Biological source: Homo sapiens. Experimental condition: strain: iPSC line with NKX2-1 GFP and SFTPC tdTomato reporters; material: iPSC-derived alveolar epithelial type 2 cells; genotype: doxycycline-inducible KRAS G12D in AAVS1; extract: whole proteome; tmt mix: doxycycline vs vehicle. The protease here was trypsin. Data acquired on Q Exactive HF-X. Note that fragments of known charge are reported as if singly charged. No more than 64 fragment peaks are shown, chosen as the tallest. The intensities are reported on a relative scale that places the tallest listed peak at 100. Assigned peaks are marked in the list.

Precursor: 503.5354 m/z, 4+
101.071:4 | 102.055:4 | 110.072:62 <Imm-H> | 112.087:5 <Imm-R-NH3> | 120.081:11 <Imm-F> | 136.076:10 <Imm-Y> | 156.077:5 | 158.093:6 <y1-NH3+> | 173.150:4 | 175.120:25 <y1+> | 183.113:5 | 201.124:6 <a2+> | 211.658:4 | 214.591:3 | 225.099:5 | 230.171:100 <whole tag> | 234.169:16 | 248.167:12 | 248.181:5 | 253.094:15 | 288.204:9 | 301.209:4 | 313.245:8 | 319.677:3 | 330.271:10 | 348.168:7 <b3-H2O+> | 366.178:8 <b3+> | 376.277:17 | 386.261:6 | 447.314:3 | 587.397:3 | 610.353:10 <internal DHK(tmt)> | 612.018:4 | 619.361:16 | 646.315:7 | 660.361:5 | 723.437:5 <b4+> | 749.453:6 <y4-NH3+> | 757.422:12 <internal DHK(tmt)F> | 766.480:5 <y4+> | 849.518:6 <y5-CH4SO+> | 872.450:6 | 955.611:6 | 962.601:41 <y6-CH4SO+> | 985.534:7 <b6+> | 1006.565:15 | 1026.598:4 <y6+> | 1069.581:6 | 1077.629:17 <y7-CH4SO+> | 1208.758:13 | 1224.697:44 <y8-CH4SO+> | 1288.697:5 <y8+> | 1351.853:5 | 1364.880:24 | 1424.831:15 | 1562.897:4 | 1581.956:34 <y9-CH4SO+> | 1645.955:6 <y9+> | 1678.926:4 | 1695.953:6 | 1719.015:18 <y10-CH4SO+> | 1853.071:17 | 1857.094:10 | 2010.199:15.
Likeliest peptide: LDHK(tmt)FDLM(ox)YAK(tmt)R [moderate, 70%] or something unlisted [very weak, 30%]
Precursor neutral mass: 2010.112 Da